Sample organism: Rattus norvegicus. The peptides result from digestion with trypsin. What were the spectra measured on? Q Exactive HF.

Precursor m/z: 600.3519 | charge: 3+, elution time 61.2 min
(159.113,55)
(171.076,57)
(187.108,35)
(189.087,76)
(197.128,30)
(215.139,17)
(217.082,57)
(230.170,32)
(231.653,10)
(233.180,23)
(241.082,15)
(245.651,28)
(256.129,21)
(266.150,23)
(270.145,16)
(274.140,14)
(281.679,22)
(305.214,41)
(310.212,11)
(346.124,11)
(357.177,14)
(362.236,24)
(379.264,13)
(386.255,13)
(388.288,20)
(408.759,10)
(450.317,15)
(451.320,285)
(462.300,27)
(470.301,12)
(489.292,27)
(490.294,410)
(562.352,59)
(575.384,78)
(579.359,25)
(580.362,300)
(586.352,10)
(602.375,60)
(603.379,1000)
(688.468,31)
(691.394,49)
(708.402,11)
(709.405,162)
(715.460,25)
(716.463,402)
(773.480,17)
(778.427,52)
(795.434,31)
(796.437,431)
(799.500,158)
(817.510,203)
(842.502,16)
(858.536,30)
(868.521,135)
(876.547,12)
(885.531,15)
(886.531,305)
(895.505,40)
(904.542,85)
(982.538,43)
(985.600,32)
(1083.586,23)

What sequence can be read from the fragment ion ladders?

The precursor has m/z 600.3519 and charge 3+, which gives a neutral mass of 1798.034 Da.

y-ion ladder, read starting at the C-terminus, from H2O plus a proton (19.018):
y1 451.320: +432.302 = K(+304.21)
y2 580.362: +129.042 = E
y3 709.405: +129.043 = E
y4 796.437: +87.032 = S
y5 895.505: +99.068 = V
y6 982.538: +87.033 = S
y7 1083.586: +101.048 = T
Subtracting the last y ion from MH+: 715.46 = unidentified residues

We read the b series from the N-terminus, starting from a proton (1.007):
b1 362.236: +361.229 = G with the terminal +304.21
b2 490.294: +128.058 = Q
b3 603.379: +113.085 = L/I
b4 716.463: +113.084 = L/I
b5 817.510: +101.047 = T
b6 904.542: +87.032 = S

The matched peptide is [+304.2071]-GQLLTSVSEEK[+304.2071], calculated mass 1798.033 Da. Telling L from I takes more than these masses.

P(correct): 99%
Peak annotations: 159.113 int(SV-CO) | 171.076 int(TS-H2O) | 187.108 int(SV) | 189.087 int(TS) | 197.128 int(LT-H2O) | 215.139 int(LT) | 217.082 int(SE) | 256.129 int(SVS-H2O) | 274.140 int(SVS) | 281.679 y2-H2O²⁺ | 305.214 tag ion | 346.124 int(SEE) | 362.236 b1 | 451.320 y1 | 462.300 a2 | 490.294 b2 | 562.352 y2-H2O | 575.384 a3 | 580.362 y2 | 586.352 b3-NH3 | 603.379 b3 | 688.468 a4 | 691.394 y3-H2O | 709.405 y3 | 716.463 b4 | 778.427 y4-H2O | 796.437 y4 | 799.500 b5-H2O | 817.510 b5 | 876.547 a6 | 886.531 b6-H2O | 895.505 y5 | 904.542 b6 | 982.538 y6 | 985.600 b7-H2O | 1083.586 y7